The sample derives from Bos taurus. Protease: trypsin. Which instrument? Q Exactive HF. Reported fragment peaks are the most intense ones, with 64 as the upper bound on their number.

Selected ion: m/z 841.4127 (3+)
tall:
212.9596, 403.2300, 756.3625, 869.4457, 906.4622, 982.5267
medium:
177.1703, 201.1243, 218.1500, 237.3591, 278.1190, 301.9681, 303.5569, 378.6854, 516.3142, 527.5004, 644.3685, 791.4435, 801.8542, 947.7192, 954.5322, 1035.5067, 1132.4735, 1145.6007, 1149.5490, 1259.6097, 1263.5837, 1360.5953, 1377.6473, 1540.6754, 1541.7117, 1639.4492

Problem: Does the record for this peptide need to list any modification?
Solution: No modifications to list.

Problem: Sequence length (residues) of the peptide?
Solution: Number of residues: 22.

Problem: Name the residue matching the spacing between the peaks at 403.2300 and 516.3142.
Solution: The match is leucine or isoleucine (L/I): gap 113.0842, residue mass 113.0841.

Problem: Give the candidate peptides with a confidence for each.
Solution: TSRPENAIIYNNNEDFQIGQAK
Certainty: near certain

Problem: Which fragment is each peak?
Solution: {"218.1500": "y2", "403.2300": "y4", "516.3142": "y5", "644.3685": "y6", "791.4435": "y7", "906.4622": "y8", "1035.5067": "y9", "1149.5490": "y10", "1263.5837": "y11", "1377.6473": "y12", "1540.6754": "y13", "756.3625": "b7", "378.6854": "b7++", "869.4457": "b8", "982.5267": "b9", "1145.6007": "b10", "201.1243": "y2-NH3", "1360.5953": "y12-NH3", "954.5322": "a9"}

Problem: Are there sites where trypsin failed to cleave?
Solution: No missed cleavages.

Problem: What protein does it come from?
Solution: Transketolase (TKT, A7Z014), residues 472 to 493.

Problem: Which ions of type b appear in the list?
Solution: b7, b8, b9 and b10.

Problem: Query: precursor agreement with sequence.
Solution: The expected m/z is 841.4139, making the error -1.4 ppm.